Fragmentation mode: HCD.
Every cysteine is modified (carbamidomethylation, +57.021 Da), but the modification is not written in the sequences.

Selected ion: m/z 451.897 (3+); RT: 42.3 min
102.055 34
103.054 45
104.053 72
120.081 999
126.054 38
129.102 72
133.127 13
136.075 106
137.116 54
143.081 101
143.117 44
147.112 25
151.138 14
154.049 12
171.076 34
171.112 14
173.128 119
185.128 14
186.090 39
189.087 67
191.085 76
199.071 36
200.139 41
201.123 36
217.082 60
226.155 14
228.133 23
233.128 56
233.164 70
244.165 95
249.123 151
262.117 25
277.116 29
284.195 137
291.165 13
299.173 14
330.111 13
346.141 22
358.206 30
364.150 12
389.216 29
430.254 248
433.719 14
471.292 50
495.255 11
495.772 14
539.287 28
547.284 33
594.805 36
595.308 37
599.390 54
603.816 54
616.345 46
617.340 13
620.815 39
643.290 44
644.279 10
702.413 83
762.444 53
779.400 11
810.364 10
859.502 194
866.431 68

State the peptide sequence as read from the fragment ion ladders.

Precursor (3+) at m/z 451.897: neutral mass 1352.669 Da.

y ions, from the C-terminus, starting at water plus a proton (19.018):
y1 147.112: +128.094 = K
y2 244.165: +97.053 = P
y3 358.206: +114.041 = N
y4 471.292: +113.086 = L/I
y5 599.390: +128.098 = K
y6 762.444: +163.054 = Y
y7 859.502: +97.058 = P
Spacing between the final y ion and MH+: 494.17 = a gap (residues unknown)

Take a proton (1.007) as the start and read the b series from the N-terminus:
b2 277.116: +276.109 = possibly E + F (order not shown)
b3 364.150: +87.034 = S

Joining the ladders at b 364.150 and y 859.502: 131.03 = M

That gives [276.109 Da]SMPYKLNPK; these steps do not settle the rest. L stands for leucine or isoleucine, which have the same mass.

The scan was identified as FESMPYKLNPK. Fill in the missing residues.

FE weighs 276.111, for the gap of 276.109.
The peptide's calculated mass is 1352.680 Da.

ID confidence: 0.90
Fragment annotation: 102.055 = E immonium, 104.053 = M immonium, 120.081 = F immonium, 129.102 = y1-H2O, 136.075 = Y immonium, 147.112 = y1, 189.087 = int(ES-CO), 199.071 = int(ES-H2O), 200.139 = int(LN-CO), 217.082 = int(ES), 226.155 = y2-H2O, 228.133 = int(LN), 244.165 = y2, 249.123 = a2, 277.116 = b2, 346.141 = b3-H2O, 358.206 = y3, 364.150 = b3, 389.216 = int(PYK), 430.254 = y7++, 471.292 = y4, 495.772 = y8++, 539.287 = y9++, 594.805 = y10-H2O++, 595.308 = y10-NH3++, 599.390 = y5, 603.816 = y10++, 616.345 = int(PYKLN), 762.444 = y6, 859.502 = y7